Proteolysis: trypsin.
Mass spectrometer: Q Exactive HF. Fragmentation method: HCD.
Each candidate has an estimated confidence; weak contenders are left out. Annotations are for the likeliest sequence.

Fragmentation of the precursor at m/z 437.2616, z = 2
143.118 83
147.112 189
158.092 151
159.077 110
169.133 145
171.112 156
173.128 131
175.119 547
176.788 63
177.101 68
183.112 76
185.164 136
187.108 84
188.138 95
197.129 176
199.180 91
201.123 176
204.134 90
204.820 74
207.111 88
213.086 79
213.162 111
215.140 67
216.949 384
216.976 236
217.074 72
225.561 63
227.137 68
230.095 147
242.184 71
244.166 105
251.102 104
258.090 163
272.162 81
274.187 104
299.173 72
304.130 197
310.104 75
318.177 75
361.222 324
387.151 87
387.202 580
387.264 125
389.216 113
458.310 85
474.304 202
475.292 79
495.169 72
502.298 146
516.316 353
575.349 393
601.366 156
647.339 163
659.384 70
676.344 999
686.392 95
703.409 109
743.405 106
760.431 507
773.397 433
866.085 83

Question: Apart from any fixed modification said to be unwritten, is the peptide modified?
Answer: Nope.

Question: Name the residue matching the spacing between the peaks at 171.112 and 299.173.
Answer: The gap equals 128.061 and corresponds to glutamine (Q), which has a residue mass of 128.059.

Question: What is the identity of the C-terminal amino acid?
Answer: Arginine, written R.

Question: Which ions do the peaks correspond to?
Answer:
mz,ion
143.118,a2
158.092,y1-NH3
171.112,b2
175.119,y1
274.187,y2
299.173,b3
361.222,y3
474.304,y4
575.349,y5
686.392,y6-NH3
703.409,y6
743.405,y7-NH3
760.431,y7

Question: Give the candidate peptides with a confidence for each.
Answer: {"LGQTLSVR": "confident, 99%"}